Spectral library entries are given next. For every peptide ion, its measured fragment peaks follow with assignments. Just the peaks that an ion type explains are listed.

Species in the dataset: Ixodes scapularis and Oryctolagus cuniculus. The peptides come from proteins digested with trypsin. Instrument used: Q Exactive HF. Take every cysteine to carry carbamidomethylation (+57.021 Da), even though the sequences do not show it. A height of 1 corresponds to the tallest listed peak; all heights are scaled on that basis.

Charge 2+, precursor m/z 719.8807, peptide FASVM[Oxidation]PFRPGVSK
120.0816 | 0.490 <Imm-F>
129.1032 | 0.971 <y1-H2O+>
130.0875 | 0.093 <y1-NH3+>
147.1140 | 0.182 <y1+>
191.1195 | 0.214 <a2+>
219.1144 | 0.256 <b2+>
226.1205 | 0.132 <GVS-H2O internal>
234.1460 | 0.140 <y2+>
244.1310 | 0.134 <GVS internal>
288.1387 | 0.276 <b3-H2O+>
306.1478 | 0.187 <b3+>
334.1487 | 0.093 <SVM[Oxidation] internal>
387.2044 | 0.136 <b4-H2O+>
485.7817 | 0.110 <y9-CH4SO++>
487.2921 | 0.180 <y5+>
517.7814 | 0.170 <y9++>
687.8865 | 0.204 <prec-CH4SO++>
887.5172 | 1.000 <y8+>
952.4727 | 0.107 <b8+>
970.5569 | 0.318 <y9-CH4SO+>
1034.5491 | 0.240 <y9+>
ID confidence: 90%